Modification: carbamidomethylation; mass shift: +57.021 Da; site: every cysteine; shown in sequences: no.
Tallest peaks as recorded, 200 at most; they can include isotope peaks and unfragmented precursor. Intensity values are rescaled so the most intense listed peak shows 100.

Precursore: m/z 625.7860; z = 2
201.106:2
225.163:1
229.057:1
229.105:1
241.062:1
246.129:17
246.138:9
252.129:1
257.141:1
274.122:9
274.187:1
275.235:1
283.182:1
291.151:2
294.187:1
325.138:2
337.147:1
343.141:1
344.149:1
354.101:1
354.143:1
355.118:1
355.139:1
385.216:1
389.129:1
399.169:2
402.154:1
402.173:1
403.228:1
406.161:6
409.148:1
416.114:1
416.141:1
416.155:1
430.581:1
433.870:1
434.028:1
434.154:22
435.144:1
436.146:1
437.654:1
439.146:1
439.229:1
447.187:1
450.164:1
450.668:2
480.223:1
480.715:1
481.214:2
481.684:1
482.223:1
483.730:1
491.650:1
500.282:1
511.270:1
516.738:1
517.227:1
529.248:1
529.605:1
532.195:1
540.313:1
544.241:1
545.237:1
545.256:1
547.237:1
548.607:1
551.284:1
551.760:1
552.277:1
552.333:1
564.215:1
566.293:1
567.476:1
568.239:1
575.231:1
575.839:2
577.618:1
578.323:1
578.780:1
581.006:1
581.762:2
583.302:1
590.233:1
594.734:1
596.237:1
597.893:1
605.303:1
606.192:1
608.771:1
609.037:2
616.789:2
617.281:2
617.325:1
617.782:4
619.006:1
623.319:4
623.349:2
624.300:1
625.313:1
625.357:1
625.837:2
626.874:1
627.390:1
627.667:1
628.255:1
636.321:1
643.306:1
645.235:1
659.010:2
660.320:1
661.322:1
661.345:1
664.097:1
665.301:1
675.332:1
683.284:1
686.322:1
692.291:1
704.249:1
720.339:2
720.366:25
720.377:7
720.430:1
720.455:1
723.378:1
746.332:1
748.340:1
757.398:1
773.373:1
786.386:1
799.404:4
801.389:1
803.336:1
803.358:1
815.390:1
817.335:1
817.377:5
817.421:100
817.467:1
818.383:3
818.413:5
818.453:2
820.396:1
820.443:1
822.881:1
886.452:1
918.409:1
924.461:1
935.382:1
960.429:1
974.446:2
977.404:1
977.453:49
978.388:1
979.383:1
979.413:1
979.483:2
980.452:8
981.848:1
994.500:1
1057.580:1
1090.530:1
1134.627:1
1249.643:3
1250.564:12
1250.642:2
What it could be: {"CICPPGYEVR": "99%"}
Formula: C53H83N15O16S2 | Calculated mass: 1249.5584 Da | Precursor mass error: -0.7 ppm | Share of listed intensity explained: 61% | Cleavages seen: 8 of 9 | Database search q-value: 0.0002 | From protein: Fibrillin-2 (Fbn2, Q61555) | Residues: 2034-2043 | Taxon: Mus musculus | Order taken from the database: V9-R10
Identified fragments: 246.129 (a2); 274.122 (b2); 274.187 (y2); 385.216 (y3-H2O); 403.228 (y3); 406.161 (a3); 416.141 (b3-H2O); 434.154 (b3); 447.187 (internal PGYE); 480.223 (y8-H2O++); 480.715 (y8-NH3++); 544.241 (internal PPGYE); 566.293 (y4); 605.303 (y5-H2O); 616.789 (parent-H2O++); 617.281 (parent-NH3++); 623.319 (y5); 628.255 (b5); 643.306 (internal PPGYEV); 720.366 (y6); 799.404 (y7-H2O); 817.421 (y7); 960.429 (y8-NH3); 977.453 (y8); 1090.530 (y9); 1250.564 (parent)

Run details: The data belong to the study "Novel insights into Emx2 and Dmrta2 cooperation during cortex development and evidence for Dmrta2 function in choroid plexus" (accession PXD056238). Species of origin: Mus musculus. Digestion: trypsin. Measured on timsTOF Pro.